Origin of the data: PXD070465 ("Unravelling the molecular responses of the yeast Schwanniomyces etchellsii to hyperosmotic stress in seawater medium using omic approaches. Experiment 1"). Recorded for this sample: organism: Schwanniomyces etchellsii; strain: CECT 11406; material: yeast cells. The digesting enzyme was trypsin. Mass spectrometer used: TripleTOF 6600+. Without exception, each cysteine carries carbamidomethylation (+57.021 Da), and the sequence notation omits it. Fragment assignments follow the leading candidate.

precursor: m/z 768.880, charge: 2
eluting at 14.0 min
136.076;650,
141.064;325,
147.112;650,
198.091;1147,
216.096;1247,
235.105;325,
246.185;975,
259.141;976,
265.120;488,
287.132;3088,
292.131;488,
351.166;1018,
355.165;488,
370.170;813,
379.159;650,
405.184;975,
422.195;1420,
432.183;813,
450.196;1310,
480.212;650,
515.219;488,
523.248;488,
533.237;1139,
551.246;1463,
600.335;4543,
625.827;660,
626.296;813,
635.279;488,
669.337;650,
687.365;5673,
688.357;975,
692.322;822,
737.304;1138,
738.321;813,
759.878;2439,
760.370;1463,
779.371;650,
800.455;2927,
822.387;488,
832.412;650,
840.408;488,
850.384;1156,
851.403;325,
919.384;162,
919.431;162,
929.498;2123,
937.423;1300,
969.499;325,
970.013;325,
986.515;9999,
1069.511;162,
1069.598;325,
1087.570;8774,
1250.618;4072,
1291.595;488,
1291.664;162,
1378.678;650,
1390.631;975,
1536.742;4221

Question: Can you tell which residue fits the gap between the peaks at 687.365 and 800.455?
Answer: They sit 113.090 apart, and that matches leucine or isoleucine (L/I) (residue mass 113.084).

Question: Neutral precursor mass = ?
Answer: 1535.745 Da, the result of (m/z minus 1.00728) times 2.

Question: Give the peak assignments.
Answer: y1 147.112, y2 246.185, y5 600.335, y6 687.365, y7 800.455, y8 929.498, y9 986.515, y10 1087.570, y11 1250.618, y11^2 625.827, y13 1378.678, b3 216.096, b4 287.132, b5 450.196, b6 551.246, b8 737.304, b9 850.384, b10 937.423, b13 1291.595, b14 1390.631, y9-NH3 969.499, b2-H2O 141.064, b3-H2O 198.091, b5-H2O 432.183, b6-H2O 533.237, b10-H2O 919.431, a4 259.141, a6 523.248, prec-H2O^2 759.878, prec-NH3^2 760.370, prec 1536.742, internal-AY 235.105, internal-YT 265.120, internal-SGAY 379.159, immonium Y 136.076

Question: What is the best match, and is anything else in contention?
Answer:
1. ASGAYTGEISPEQVK 99%

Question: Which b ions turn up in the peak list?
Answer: b3, b4, b5, b6, b8, b9, b10, b13 and b14.